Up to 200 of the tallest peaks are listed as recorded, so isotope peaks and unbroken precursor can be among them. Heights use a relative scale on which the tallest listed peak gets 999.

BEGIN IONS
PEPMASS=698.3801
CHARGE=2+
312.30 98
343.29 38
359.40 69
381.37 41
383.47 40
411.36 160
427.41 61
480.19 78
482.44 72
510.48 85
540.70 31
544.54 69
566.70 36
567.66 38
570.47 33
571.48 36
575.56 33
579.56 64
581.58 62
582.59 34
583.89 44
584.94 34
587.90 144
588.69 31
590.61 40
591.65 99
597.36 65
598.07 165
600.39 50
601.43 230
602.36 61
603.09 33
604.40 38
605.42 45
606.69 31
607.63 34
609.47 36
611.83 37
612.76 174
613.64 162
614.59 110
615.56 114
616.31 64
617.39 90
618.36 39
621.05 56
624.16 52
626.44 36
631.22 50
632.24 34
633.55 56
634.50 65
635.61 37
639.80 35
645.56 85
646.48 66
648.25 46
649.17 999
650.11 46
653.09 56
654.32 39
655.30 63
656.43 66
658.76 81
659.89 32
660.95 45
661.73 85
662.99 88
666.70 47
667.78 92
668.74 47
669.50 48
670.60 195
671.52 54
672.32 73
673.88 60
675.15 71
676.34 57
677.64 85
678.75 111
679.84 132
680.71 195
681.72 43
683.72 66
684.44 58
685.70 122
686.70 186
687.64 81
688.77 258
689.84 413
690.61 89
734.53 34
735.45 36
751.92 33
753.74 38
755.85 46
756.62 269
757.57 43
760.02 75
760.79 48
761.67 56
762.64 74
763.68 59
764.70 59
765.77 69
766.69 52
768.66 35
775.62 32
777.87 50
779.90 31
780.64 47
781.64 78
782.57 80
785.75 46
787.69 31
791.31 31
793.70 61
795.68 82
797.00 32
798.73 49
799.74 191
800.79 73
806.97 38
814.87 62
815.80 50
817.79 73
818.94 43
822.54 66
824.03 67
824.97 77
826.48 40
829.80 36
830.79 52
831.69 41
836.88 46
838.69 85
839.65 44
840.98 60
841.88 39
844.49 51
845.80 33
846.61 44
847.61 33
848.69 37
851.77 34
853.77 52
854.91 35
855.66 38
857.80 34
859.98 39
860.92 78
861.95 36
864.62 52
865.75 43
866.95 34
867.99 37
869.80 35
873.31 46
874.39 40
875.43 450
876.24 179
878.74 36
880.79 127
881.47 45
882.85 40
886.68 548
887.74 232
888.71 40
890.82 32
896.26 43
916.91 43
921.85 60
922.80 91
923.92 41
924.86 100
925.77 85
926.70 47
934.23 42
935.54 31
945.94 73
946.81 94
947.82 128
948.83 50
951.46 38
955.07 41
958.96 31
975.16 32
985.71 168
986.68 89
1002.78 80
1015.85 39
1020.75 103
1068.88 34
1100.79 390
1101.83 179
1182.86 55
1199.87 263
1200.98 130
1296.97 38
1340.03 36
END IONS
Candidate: VPVDVSVVGYYAK
Confidence: secure, 99%
Chemical formula: C66H102N14O19
Intensity explained: 28%
Bond coverage: 9 of 12
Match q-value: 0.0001
Precursor neutral mass: 1394.746 Da
Order not fixed by the main ion series: Y11-K13
Fragment ions: 381.37 (y3); 544.54 (y4); 601.43 (y5); 799.74 (y7); 886.68 (y8); 985.71 (y9); 1100.79 (y10); 1199.87 (y11); 649.17 (y12²⁺); 411.36 (b4); 510.48 (b5); 795.68 (b8); 482.44 (a5); 689.84 (prec-H2O²⁺); 602.36 (y5+i); 800.79 (y7+i); 887.74 (y8+i); 986.68 (y9+i); 1101.83 (y10+i); 1200.98 (y11+i)

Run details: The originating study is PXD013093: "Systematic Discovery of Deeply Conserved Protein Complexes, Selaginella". Source organism: Selaginella moellendorffii. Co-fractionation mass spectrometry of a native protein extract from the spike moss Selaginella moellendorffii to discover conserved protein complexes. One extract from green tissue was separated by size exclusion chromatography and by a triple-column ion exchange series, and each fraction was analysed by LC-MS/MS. The sample: run type: fraction series; material: green tissue; extract: native protein extract, size exclusion chromatography; fraction: SEC fraction 20. Peptides were generated by digestion with trypsin. Analysis was carried out on Orbitrap Fusion Lumos. Fragment m/z values are accurate only to about 0.5.